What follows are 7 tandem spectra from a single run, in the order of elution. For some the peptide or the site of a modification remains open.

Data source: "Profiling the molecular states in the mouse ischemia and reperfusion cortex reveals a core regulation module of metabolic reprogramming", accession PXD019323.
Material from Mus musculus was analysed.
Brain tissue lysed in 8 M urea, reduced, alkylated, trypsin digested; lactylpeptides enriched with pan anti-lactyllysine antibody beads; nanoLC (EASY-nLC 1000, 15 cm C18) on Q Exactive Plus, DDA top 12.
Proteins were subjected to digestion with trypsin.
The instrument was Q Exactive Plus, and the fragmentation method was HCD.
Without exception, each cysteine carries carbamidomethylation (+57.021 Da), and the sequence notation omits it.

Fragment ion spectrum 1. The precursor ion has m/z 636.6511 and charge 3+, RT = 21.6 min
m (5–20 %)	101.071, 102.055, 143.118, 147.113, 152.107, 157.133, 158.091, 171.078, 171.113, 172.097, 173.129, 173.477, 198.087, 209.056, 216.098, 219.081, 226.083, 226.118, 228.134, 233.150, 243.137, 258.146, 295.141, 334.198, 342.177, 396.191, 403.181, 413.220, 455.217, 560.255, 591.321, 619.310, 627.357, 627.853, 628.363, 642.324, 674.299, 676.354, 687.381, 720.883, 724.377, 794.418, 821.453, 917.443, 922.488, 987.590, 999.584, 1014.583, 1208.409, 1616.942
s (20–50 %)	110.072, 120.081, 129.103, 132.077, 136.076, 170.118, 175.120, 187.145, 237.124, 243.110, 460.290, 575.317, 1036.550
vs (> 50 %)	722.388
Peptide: NQVAM(+15.99)NPTNTVFDAK(+86.04)R
How sure: 90%
Modifications: oxidation on M5 and hydroxyisobutyrylation on K15 | Share of listed intensity explained: 48% | Bond coverage: 11 of 15 | From protein: Heat shock cognate 71 kDa protein (Hspa8, P63017) | Measured neutral mass: 1906.931 Da
Peak assignments: 175.120 -> y1, 460.290 -> y3, 575.317 -> y4, 722.388 -> y5, 821.453 -> y6, 1036.550 -> y8, 243.110 -> b2, 342.177 -> b3, 413.220 -> b4, 560.255 -> b5, 674.299 -> b6, 158.091 -> y1-NH3, 226.083 -> b2-NH3, 396.191 -> b4-NH3, 143.118 -> internal VA-CO, 171.113 -> internal VA, 198.087 -> internal TN-H2O, 216.098 -> internal TN, 219.081 -> internal AM(+15.99), 228.134 -> internal QV, 101.071 -> immonium Q, 120.081 -> immonium F

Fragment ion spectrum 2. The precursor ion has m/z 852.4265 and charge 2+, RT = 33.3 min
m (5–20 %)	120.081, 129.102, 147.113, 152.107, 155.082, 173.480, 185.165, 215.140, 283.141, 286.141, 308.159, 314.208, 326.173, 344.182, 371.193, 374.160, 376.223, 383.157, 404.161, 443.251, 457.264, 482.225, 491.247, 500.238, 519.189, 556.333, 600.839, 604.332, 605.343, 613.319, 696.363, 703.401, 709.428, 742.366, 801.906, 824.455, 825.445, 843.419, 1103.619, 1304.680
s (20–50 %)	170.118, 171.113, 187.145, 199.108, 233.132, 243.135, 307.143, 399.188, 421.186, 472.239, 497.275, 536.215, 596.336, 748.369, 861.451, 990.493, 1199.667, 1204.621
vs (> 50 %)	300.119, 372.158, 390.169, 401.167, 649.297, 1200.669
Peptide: TPSDVK(+86.04)ELVLDNCK
How sure: 90%
Modifications: hydroxyisobutyrylation on K6 | Share of listed intensity explained: 50% | Bond coverage: 13 of 13 | From protein: Acidic leucine-rich nuclear phosphoprotein 32 family member A (Anp32a, O35381) | Measured neutral mass: 1702.838 Da
Peak assignments: 147.113 -> y1, 307.143 -> y2, 421.186 -> y3, 536.215 -> y4, 649.297 -> y5, 748.369 -> y6, 861.451 -> y7, 990.493 -> y8, 1204.621 -> y9, 801.906 -> y13 2+, 199.108 -> b2, 286.141 -> b3, 401.167 -> b4, 500.238 -> b5, 129.102 -> y1-H2O, 404.161 -> y3-NH3, 519.189 -> y4-NH3, 383.157 -> b4-H2O, 482.225 -> b5-H2O, 696.363 -> b6-H2O, 171.113 -> a2, 472.239 -> a5, 300.119 -> internal PSD, 399.188 -> internal PSDV, 443.251 -> internal VK(+86.04)E, 457.264 -> internal K(+86.04)EL, 556.333 -> internal VK(+86.04)EL, 613.319 -> internal PSDVK(+86.04), 742.366 -> internal PSDVK(+86.04)E

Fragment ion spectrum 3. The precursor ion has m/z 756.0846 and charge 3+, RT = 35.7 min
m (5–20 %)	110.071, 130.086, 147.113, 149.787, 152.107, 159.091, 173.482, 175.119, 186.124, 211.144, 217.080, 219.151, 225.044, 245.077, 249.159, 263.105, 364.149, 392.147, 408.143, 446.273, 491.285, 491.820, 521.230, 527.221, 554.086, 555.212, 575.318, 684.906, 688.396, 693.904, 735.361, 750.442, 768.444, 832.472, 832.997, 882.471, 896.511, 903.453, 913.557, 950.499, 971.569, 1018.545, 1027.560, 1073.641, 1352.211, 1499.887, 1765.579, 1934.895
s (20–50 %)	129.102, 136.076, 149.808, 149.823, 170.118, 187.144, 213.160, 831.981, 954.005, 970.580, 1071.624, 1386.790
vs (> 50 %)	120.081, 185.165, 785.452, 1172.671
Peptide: LVFDEYLK(+86.04)TTGKPIEASIR
How sure: 90%
Modifications: hydroxyisobutyrylation on K8 | Share of listed intensity explained: 66% | Bond coverage: 15 of 18 | Measured neutral mass: 2265.232 Da
Peak assignments: 175.119 -> y1, 446.273 -> y4, 575.318 -> y5, 688.396 -> y6, 785.452 -> y7, 913.557 -> y8, 970.580 -> y9, 1071.624 -> y10, 1172.671 -> y11, 1386.790 -> y12, 693.904 -> y12 2+, 1499.887 -> y13, 750.442 -> y13 2+, 831.981 -> y14 2+, 896.511 -> y15 2+, 954.005 -> y16 2+, 1027.560 -> y17 2+, 213.160 -> b2, 684.906 -> y12-H2O 2+, 1018.545 -> y17-H2O 2+, 185.165 -> a2, 186.124 -> internal GK, 211.144 -> internal PI, 245.077 -> internal DE, 263.105 -> internal FD, 392.147 -> internal FDE, 408.143 -> internal DEY, 491.285 -> internal YLK(+86.04), 521.230 -> internal DEYL, 555.212 -> internal FDEY, 120.081 -> immonium F, 136.076 -> immonium Y

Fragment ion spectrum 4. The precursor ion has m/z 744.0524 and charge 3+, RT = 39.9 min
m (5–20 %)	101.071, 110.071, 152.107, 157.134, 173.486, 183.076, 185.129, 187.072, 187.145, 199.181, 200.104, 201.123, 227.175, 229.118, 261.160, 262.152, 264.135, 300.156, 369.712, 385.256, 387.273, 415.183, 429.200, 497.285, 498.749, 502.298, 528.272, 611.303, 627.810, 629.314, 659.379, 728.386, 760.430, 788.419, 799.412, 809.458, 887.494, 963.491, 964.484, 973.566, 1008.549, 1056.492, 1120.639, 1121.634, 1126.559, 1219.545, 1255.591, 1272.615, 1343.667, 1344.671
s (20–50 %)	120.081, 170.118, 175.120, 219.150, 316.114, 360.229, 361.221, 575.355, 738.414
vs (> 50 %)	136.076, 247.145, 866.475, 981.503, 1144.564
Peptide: VFLLGEEVAQYDGAYK(+86.04)VSR
How sure: 90%
Modifications: hydroxyisobutyrylation on K16 | Share of listed intensity explained: 78% | Bond coverage: 15 of 18 | From protein: Pyruvate dehydrogenase E1 component subunit beta, mitochondrial (Pdhb, Q9D051) | Measured neutral mass: 2229.135 Da
Peak assignments: 175.120 -> y1, 262.152 -> y2, 361.221 -> y3, 575.355 -> y4, 738.414 -> y5, 369.712 -> y5 2+, 809.458 -> y6, 866.475 -> y7, 981.503 -> y8, 1144.564 -> y9, 1272.615 -> y10, 1343.667 -> y11, 247.145 -> b2, 360.229 -> b3, 659.379 -> b6, 788.419 -> b7, 887.494 -> b8, 963.491 -> y8-H2O, 964.484 -> y8-NH3, 1126.559 -> y9-H2O, 1255.591 -> y10-NH3, 627.810 -> y10-H2O 2+, 219.150 -> a2, 760.430 -> a7, 187.072 -> internal GE, 199.181 -> internal LL-CO, 200.104 -> internal AQ, 201.123 -> internal EV-CO, 227.175 -> internal LL, 229.118 -> internal EV, 261.160 -> internal FL, 300.156 -> internal LGE, 316.114 -> internal GEE, 415.183 -> internal GEEV, 429.200 -> internal LGEE, 101.071 -> immonium Q, 120.081 -> immonium F, 136.076 -> immonium Y, 1344.671 -> y11 isotope

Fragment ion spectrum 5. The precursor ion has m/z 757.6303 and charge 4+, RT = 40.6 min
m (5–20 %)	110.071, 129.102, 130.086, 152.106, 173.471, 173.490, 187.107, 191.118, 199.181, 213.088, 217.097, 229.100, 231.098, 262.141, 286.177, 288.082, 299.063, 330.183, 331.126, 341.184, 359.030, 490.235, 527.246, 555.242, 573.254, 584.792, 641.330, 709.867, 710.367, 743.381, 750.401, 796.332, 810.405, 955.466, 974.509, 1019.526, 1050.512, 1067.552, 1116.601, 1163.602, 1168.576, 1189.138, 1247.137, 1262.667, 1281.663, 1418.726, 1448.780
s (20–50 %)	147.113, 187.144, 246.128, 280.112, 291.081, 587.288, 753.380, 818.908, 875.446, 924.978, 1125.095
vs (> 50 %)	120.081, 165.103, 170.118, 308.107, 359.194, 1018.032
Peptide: FCLDNGAK(+86.04)SVVLMSHLGRPDGVPMPDK via the M+1 peak
How sure: 80%
Not ruled out: FCLDN(+0.98)GAK(+86.04)SVVLMSHLGRPDGVPMPDK 5%
From protein: Phosphoglycerate kinase 1 (Pgk1, P09411) | Measured neutral mass: 3026.492 Da (M+1 peak)
Peak assignments (first sequence): 147.113 -> y1, 262.141 -> y2, 359.194 -> y3, 490.235 -> y4, 587.288 -> y5, 743.381 -> y7, 955.466 -> y9, 1168.576 -> y11, 584.792 -> y11 2+, 1281.663 -> y12, 641.330 -> y12 2+, 1418.726 -> y13, 709.867 -> y13 2+, 753.380 -> y14 2+, 818.908 -> y15 2+, 875.446 -> y16 2+, 924.978 -> y17 2+, 974.509 -> y18 2+, 1018.032 -> y19 2+, 1125.095 -> y20 2+, 750.401 -> y20 3+, 1189.138 -> y22 2+, 308.107 -> b2, 129.102 -> y1-H2O, 130.086 -> y1-NH3, 341.184 -> y3-H2O, 280.112 -> a2, 187.107 -> internal SV, 213.088 -> internal PD, 229.100 -> internal PM, 286.177 -> internal AK(+86.04), 110.071 -> immonium H, 120.081 -> immonium F, 710.367 -> y13 2+ isotope

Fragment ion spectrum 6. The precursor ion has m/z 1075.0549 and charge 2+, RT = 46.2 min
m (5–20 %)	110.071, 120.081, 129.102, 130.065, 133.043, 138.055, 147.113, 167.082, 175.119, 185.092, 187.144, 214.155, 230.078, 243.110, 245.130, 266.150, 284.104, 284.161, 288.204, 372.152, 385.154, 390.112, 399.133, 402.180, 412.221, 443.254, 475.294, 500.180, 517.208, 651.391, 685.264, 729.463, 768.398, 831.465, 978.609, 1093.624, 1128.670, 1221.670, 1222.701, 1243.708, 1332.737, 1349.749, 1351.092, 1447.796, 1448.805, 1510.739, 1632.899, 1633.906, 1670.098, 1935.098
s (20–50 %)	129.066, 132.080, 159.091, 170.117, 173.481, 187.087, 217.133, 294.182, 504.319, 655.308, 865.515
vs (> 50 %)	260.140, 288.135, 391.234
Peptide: TWNDPSVQQDIK(+86.04)FLPFK
How sure: 90%
Modifications: hydroxyisobutyrylation on K12 | Share of listed intensity explained: 65% | Bond coverage: 14 of 16 | From protein: Endoplasmic reticulum chaperone BiP (Hspa5, P20029) | Measured neutral mass: 2148.095 Da
Peak assignments: 147.113 -> y1, 294.182 -> y2, 391.234 -> y3, 504.319 -> y4, 651.391 -> y5, 865.515 -> y6, 978.609 -> y7, 1093.624 -> y8, 1221.670 -> y9, 1349.749 -> y10, 1448.805 -> y11, 1632.899 -> y13, 288.135 -> b2, 402.180 -> b3, 517.208 -> b4, 129.102 -> y1-H2O, 1332.737 -> y10-NH3, 385.154 -> b3-NH3, 500.180 -> b4-NH3, 260.140 -> a2, 167.082 -> internal PS-H2O, 185.092 -> internal PS, 217.133 -> internal PF-CO, 230.078 -> internal ND, 245.130 -> internal PF, 266.150 -> internal PSV-H2O, 284.161 -> internal PSV, 372.152 -> internal QQD, 412.221 -> internal PSVQ, 443.254 -> internal DIK(+86.04), 475.294 -> internal IK(+86.04)F, 655.308 -> internal PSVQQD, 120.081 -> immonium F, 159.091 -> immonium W, 1633.906 -> y13 isotope

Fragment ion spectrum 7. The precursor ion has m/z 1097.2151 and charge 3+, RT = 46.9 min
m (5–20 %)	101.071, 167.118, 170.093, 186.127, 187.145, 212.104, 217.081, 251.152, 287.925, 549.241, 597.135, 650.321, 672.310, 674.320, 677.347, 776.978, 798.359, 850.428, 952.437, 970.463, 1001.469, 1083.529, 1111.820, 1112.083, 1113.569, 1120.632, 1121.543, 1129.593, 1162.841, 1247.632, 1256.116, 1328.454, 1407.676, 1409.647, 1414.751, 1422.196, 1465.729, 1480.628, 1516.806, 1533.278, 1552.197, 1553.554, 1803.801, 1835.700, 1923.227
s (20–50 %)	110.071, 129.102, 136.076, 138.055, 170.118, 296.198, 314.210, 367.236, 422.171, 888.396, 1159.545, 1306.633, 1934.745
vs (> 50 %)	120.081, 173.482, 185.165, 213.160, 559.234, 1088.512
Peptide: VITAFNEGLNHLDSLK(+72.02)GTFASLSELHCDK via the M+1 peak
How sure: 35%
Measured neutral mass: 3288.623 Da (M+1 peak)
Peak assignments: 422.171 -> y3, 559.234 -> y4, 672.310 -> y5, 888.396 -> y7, 1001.469 -> y8, 1088.512 -> y9, 1159.545 -> y10, 1306.633 -> y11, 1407.676 -> y12, 213.160 -> b2, 314.210 -> b3, 129.102 -> y1-H2O, 296.198 -> b3-H2O, 367.236 -> b4-H2O, 185.165 -> a2, 251.152 -> internal HL, 110.071 -> immonium H, 120.081 -> immonium F